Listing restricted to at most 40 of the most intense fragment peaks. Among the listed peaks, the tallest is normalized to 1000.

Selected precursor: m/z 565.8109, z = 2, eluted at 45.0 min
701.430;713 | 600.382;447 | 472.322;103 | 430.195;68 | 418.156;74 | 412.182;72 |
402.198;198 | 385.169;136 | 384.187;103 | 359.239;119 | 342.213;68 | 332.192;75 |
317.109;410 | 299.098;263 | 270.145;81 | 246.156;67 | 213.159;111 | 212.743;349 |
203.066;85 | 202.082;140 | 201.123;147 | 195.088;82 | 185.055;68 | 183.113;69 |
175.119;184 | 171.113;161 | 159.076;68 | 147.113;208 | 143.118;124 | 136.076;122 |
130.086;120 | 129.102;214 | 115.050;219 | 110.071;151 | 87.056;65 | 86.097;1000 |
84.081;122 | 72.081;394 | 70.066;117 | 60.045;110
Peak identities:
175.119,y1 +R
246.156,y2 +A
359.239,y3 +L
472.322,y4 +I
600.382,y6 +GA
701.430,y7 +T
115.050,b2 +GG
202.082,b3 +S
317.109,b4 +D
430.195,b5 +I
342.213,y3-NH3
299.098,b4-H2O
412.182,b5-H2O
87.056,a2
402.198,a5
159.076,int. TG
185.055,int. SD-H2O
203.066,int. SD
60.045,immonium S
86.097,immonium L/I
Shortlist:
#1 GGSDITGAILAR 99%
Mods: none | Formula: C47H83N15O17 | Bond coverage: 9 of 11 | From protein: Aspartokinase (FTRO_0021060, A0A3F3HD24) | Order taken from the database: G7-A8

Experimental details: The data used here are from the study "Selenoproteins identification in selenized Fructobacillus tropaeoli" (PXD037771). Sample origin: Fructobacillus tropaeoli. The sample: strain: CRL 2034; material: cell-free extract; medium: MRSf; time: 24 h growth; extract: size-exclusion chromatography selenium peak fraction, trypsin digest. Digest: trypsin. The measurements used Q Exactive HF as the mass spectrometer and HCD for fragmentation.